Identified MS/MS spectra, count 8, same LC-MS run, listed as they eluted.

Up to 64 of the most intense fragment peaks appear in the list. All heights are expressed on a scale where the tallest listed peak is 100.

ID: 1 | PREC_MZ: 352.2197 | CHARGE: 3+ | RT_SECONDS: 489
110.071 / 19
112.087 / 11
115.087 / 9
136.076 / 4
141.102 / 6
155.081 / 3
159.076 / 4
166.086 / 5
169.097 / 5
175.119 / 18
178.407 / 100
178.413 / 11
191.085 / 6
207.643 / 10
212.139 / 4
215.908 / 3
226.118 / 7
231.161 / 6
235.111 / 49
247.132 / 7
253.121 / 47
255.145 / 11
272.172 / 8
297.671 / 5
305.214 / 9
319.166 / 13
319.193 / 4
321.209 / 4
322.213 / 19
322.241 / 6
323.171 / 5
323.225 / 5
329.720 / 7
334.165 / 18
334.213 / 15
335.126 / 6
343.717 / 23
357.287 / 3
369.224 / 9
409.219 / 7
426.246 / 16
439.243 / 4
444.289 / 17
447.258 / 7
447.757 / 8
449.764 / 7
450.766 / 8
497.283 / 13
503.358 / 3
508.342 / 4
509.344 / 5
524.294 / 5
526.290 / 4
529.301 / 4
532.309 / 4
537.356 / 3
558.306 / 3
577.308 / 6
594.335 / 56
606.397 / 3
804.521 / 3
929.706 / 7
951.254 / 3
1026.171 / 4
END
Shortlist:
1) [+304.2071]-RPAGPPR [99%]
Theoretical neutral mass: 1053.6368 Da; Mass error: +0.4 ppm; Protein: NFATC2-interacting protein (NFATC2IP, Q8NCF5)
Fragment matches:
mz,ion
175.12,y1
272.17,y2
369.22,y3
426.25,y4
497.28,y5
594.34,y6
297.67,y6(2+)
231.16,b1(2+)
343.72,b4(2+)
255.15,y2-NH3
409.22,y4-NH3
577.31,y6-NH3
226.12,int. PAG
323.17,int. PAGP
112.09,immonium R-NH3
305.21,intact tag

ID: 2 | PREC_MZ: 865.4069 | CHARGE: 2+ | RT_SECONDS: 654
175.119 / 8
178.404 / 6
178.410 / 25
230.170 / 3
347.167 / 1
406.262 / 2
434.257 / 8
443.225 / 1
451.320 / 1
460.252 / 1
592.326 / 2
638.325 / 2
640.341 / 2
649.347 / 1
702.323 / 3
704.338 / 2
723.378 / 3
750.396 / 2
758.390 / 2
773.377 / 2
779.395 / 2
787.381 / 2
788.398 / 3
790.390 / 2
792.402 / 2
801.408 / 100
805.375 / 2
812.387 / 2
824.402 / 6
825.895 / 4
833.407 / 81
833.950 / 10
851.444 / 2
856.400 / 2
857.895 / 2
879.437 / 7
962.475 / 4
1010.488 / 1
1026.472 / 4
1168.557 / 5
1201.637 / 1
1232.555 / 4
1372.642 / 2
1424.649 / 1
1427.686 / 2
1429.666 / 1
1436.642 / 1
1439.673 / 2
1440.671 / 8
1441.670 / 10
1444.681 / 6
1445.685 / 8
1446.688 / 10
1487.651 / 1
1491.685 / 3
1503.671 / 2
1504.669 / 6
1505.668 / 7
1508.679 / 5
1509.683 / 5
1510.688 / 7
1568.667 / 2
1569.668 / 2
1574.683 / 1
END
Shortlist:
1) [+304.2071]-EGTGTEM[+15.9949]PM[+15.9949]IGDR [90%]
Theoretical neutral mass: 1728.7983 Da; Mass error: +0.5 ppm; Protein: Peptidyl-prolyl cis-trans isomerase FKBP4 (FKBP4, Q02790)
Fragment matches:
mz,ion
175.12,y1
347.17,y3
460.25,y4
704.34,y6
434.26,b1
592.33,b3
649.35,b4
750.40,b5
879.44,b6
1026.47,b7
1440.67,b11
443.23,y4-NH3
640.34,y6-CH4SO
787.38,y7-CH4SO
1232.56,y12-CH4SO
962.48,b7-CH4SO
406.26,a1
851.44,a6
833.41,prec-CH4SO(2+)
856.40,prec-H2O(2+)
1441.67,b11 iso1

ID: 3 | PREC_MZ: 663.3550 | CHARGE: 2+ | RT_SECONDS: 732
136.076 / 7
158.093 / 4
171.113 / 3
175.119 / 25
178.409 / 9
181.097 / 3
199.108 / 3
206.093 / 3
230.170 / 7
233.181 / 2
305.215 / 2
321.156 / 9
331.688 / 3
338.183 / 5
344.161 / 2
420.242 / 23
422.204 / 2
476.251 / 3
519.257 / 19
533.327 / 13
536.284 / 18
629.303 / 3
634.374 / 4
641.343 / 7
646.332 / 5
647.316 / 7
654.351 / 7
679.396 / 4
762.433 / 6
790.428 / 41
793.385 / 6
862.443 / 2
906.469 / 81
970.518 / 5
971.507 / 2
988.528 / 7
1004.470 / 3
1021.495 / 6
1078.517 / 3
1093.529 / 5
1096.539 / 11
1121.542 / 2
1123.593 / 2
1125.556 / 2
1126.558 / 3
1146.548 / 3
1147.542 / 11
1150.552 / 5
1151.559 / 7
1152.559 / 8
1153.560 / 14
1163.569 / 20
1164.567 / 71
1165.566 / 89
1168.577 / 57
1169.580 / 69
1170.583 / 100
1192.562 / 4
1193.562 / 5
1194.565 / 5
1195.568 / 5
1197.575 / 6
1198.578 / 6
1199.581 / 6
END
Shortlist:
1) [+304.2071]-DLEQPTYR [99%]
Theoretical neutral mass: 1324.6948 Da; Mass error: +0.5 ppm; Protein: Tight junction protein 1 (TJP1, Q07157)
Fragment matches:
mz,ion
175.12,y1
338.18,y2
536.28,y4
793.39,y6
906.47,y7
420.24,b1
533.33,b2
790.43,b4
988.53,b6
158.09,y1-NH3
321.16,y2-NH3
422.20,y3-NH3
519.26,y4-NH3
646.33,y5-H2O
647.32,y5-NH3
970.52,b6-H2O
971.51,b6-NH3
634.37,a3
762.43,a4
654.35,prec-H2O(2+)
136.08,immonium Y
305.22,intact tag

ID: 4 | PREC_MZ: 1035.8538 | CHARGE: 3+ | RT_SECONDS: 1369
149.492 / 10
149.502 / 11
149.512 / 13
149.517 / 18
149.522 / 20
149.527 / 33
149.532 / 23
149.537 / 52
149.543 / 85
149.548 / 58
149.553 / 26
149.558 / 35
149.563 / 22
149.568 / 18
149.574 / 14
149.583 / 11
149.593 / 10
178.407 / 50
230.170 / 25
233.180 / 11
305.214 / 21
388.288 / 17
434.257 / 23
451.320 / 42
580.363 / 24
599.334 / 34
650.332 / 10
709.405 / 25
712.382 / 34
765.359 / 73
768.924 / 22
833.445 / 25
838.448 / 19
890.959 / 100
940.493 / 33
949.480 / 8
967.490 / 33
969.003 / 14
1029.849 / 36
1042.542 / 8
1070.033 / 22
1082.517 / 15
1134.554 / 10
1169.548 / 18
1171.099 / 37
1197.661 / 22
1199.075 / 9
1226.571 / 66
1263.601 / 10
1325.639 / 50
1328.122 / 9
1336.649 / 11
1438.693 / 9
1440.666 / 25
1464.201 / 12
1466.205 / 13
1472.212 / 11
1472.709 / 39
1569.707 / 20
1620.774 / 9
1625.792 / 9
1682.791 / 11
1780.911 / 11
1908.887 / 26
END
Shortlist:
1) [+304.2071]-ESEDK[+304.2071]PEIEDVGSDEEEEK[+304.2071] [99%]
Theoretical neutral mass: 3104.5343 Da; Mass error: +1.7 ppm; Protein: Heat shock protein HSP 90-alpha (HSP90AA1, P07900)
Fragment matches:
mz,ion
451.32,y1
580.36,y2
709.41,y3
838.45,y4
967.49,y5
1082.52,y6
1169.55,y7
1226.57,y8
1325.64,y9
1440.67,y10
1569.71,y11
1682.79,y12
1908.89,y14
1171.10,y15(2+)
1336.65,y18(2+)
434.26,b1
650.33,b3
765.36,b4
1197.66,b5
599.33,b5(2+)
712.38,b7(2+)
768.92,b8(2+)
833.45,b9(2+)
1780.91,b10
890.96,b10(2+)
940.49,b11(2+)
969.00,b12(2+)
1070.03,b14(2+)
1134.55,b15(2+)
1199.08,b16(2+)
1263.60,b17(2+)
1328.12,b18(2+)
949.48,y5-H2O
1029.85,prec-H2O(3+)
305.21,intact tag

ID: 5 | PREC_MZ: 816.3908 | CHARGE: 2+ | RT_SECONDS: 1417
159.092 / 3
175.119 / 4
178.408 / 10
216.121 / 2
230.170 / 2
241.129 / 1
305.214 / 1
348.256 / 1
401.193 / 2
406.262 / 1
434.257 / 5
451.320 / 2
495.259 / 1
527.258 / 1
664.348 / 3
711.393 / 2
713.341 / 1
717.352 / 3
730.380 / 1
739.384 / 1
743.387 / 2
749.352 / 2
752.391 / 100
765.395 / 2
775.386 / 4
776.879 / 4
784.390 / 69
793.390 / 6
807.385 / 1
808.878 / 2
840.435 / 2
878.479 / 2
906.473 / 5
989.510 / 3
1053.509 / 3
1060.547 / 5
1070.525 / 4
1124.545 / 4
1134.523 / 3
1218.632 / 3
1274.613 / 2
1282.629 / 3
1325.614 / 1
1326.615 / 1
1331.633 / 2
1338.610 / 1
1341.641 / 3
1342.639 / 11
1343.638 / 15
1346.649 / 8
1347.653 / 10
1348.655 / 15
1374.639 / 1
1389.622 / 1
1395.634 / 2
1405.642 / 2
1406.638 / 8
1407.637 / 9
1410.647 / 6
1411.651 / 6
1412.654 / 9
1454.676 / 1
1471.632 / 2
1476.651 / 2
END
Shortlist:
1) [+304.2071]-ETEELM[+15.9949]AWM[+15.9949]R [90%]
Theoretical neutral mass: 1630.7656 Da; Mass error: +0.9 ppm; Protein: Heat shock protein 75 kDa, mitochondrial (TRAP1, Q12931)
Fragment matches:
mz,ion
175.12,y1
434.26,b1
664.35,b3
793.39,b4
906.47,b5
1053.51,b6
1124.55,b7
1134.52,y9-CH4SO
775.39,b4-H2O
989.51,b6-CH4SO
1060.55,b7-CH4SO
406.26,a1
765.40,a4
878.48,a5
784.39,prec-CH4SO(2+)
807.39,prec-H2O(2+)
159.09,immonium W
305.21,intact tag

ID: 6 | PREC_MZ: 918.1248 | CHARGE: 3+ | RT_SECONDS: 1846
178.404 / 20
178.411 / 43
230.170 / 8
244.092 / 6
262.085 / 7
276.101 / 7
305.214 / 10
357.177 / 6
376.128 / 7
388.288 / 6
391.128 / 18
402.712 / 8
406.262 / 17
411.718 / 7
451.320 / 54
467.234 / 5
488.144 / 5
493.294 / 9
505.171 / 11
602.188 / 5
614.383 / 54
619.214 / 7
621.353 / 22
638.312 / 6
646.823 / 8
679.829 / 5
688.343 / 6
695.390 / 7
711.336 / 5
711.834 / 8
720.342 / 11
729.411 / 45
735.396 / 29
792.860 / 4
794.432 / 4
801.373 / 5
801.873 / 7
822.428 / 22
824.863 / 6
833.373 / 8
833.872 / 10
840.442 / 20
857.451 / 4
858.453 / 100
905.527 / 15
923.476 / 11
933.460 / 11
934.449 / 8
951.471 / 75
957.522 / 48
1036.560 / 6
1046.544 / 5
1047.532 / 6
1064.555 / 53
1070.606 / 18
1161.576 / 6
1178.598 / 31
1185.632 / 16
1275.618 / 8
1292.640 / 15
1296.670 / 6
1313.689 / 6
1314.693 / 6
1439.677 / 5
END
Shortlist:
1) [+304.2071]-TSQNSELNNM[+15.9949]QDLVEDYK[+304.2071] [99%]
Theoretical neutral mass: 2751.3518 Da; Mass error: +0.3 ppm; Protein: Keratin, type II cytoskeletal 2 epidermal (KRT2, P35908)
Fragment matches:
mz,ion
451.32,y1
614.38,y2
729.41,y3
858.45,y4
957.52,y5
1070.61,y6
1185.63,y7
1313.69,y8
406.26,b1
493.29,b2
621.35,b3
735.40,b4
822.43,b5
951.47,b6
1064.56,b7
1178.60,b8
1292.64,b9
1439.68,b10
840.44,y4-H2O
1296.67,y8-NH3
933.46,b6-H2O
934.45,b6-NH3
1046.54,b7-H2O
1047.53,b7-NH3
1161.58,b8-NH3
1275.62,b9-NH3
794.43,a5
923.48,a6
1036.56,a7
244.09,int. QD
262.09,int. NM[+15.9949]
276.10,int. M[+15.9949]Q
357.18,int. ELN
376.13,int. NNM[+15.9949]
391.13,int. M[+15.9949]QD
505.17,int. NM[+15.9949]QD
305.21,intact tag
1314.69,y8 iso1

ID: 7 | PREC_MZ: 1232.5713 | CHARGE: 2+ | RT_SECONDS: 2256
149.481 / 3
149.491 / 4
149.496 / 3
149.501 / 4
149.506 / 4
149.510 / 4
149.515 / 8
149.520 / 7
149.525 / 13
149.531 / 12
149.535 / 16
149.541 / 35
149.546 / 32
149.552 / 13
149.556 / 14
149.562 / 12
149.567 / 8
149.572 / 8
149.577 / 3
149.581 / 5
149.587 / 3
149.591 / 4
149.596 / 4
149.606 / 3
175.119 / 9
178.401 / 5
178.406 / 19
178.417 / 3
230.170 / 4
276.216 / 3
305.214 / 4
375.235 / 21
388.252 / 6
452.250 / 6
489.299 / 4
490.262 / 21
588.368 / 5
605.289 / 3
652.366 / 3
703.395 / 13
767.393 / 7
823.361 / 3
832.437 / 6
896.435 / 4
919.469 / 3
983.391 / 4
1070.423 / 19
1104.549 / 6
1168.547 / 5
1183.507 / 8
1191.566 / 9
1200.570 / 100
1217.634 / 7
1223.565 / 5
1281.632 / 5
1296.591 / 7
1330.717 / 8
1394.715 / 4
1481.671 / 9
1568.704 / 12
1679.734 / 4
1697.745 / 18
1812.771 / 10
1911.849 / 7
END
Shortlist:
1) [+304.2071]-M[+15.9949]TVDESGQLISC[+57.0215]SMDDTVR [99%]
Theoretical neutral mass: 2463.1252 Da; Mass error: +1.1 ppm; Protein: WD repeat-containing protein 1 (WDR1, O75083)
Fragment matches:
mz,ion
175.12,y1
375.24,y3
490.26,y4
605.29,y5
823.36,y7
983.39,y8
1070.42,y9
1183.51,y10
1296.59,y11
1481.67,y13
1568.70,y14
1697.75,y15
1812.77,y16
1911.85,y17
452.25,b1
652.37,b3
767.39,b4
896.44,b5
1168.55,b8
1281.63,b9
1394.72,b10
1679.73,y15-H2O
489.30,b2-CH4SO
588.37,b3-CH4SO
703.40,b4-CH4SO
832.44,b5-CH4SO
919.47,b6-CH4SO
1104.55,b8-CH4SO
1217.63,b9-CH4SO
1330.72,b10-CH4SO
1200.57,prec-CH4SO(2+)
1223.57,prec-H2O(2+)
305.21,intact tag

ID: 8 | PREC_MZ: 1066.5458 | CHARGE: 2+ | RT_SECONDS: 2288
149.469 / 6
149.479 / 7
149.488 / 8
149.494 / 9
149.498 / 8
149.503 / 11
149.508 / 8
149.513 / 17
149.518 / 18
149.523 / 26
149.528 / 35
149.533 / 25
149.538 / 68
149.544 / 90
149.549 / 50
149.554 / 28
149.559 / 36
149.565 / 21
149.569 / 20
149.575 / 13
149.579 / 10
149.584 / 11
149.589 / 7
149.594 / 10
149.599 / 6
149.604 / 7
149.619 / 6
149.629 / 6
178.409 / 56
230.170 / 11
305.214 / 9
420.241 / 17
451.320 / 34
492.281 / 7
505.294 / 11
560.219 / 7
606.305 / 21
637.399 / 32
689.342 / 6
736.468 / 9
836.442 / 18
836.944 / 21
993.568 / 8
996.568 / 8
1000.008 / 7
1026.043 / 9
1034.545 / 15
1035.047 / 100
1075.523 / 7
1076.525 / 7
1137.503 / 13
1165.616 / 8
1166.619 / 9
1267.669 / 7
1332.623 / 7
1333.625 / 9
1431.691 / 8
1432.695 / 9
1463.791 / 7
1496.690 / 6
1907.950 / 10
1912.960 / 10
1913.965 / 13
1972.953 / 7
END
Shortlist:
1) [+304.2071]-DADM[+15.9949]LTGDEQVWK[+304.2071] [90%]
Theoretical neutral mass: 2131.0753 Da; Mass error: +0.8 ppm; Protein: Histone-lysine N-methyltransferase SMYD3 (SMYD3, Q9H7B4)
Fragment matches:
mz,ion
451.32,y1
637.40,y2
736.47,y3
993.57,y5
1165.62,y7
420.24,b1
606.31,b3
689.34,b4-CH4SO
1075.52,b8-CH4SO
1332.62,b10-CH4SO
1431.69,b11-CH4SO
1034.55,prec-CH4SO(2+)
305.21,intact tag
1076.53,b8-CH4SO iso1
1166.62,y7 iso1
1333.63,b10-CH4SO iso1
1432.70,b11-CH4SO iso1

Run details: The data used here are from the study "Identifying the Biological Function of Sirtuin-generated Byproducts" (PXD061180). Source species: Homo sapiens. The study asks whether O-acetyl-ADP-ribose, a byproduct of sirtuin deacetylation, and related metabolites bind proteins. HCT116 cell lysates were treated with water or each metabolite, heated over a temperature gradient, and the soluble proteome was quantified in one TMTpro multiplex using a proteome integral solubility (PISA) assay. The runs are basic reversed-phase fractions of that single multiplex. The sample: strain: HCT116; material: cell lysate; extract: soluble fraction after 48-58 °C heat gradient; multiplexed treatments: water control, O-acetyl-ADP-ribose, ADP-ribose, nicotinamide, NAD, AMP (1 mM each). Digest: trypsin. Run on Orbitrap Fusion Lumos, fragmented with HCD.